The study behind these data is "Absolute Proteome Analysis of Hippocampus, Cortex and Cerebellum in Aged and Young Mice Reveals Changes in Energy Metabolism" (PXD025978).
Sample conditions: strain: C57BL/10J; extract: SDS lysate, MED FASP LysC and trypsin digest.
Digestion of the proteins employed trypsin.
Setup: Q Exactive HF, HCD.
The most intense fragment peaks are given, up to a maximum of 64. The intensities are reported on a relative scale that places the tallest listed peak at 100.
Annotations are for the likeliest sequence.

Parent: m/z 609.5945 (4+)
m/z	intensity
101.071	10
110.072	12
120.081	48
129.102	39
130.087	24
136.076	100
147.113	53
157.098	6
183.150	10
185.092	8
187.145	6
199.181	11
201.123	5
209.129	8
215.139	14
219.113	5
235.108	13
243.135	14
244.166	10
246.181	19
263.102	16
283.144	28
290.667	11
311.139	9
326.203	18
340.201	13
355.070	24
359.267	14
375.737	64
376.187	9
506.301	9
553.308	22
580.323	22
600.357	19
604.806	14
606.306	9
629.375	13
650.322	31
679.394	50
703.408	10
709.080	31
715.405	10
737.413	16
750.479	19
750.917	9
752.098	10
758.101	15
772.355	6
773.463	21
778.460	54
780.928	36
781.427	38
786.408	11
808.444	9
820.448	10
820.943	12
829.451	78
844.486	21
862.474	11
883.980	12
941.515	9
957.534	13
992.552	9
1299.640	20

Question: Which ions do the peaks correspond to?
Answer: 147.113 -> y1 +K; 246.181 -> y2 +V; 359.267 -> y3 +I; 629.375 -> y11(2+); 737.413 -> y13(2+) +DT; 780.928 -> y14(2+) +S; 829.451 -> y15(2+) +P; 553.308 -> y15(3+); 709.080 -> y19(3+); 758.101 -> y20(3+) +F; 311.139 -> b2 +YF; 580.323 -> b4 +LR; 290.667 -> b4(2+); 679.394 -> b5 +V; 340.201 -> b5(2+); 778.460 -> b6 +V; 129.102 -> y1-H2O; 130.087 -> y1-NH3; 820.448 -> y15-H2O(2+); 820.943 -> y15-NH3(2+); 283.144 -> a2; 157.098 -> internal-PS-CO; 185.092 -> internal-PS; 187.145 -> internal-TL-CO; 215.139 -> internal-TL; 101.071 -> imm. Q; 120.081 -> imm. F; 136.076 -> imm. Y; 781.427 -> y14(2+) iso1

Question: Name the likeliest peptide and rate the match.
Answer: YFLRVVPSDTLQARAMLDIVK - 0.99

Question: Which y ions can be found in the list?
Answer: y1, y2, y3, y11, y13, y14, y15, y19 and y20.

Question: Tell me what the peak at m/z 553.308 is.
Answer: Peak at m/z 553.308, assigned y15(3+): the last 15 residues (PSDTLQARAMLDIVK), charge 3+.

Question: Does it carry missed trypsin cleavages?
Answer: Count: 2. Location: after R4 and R14.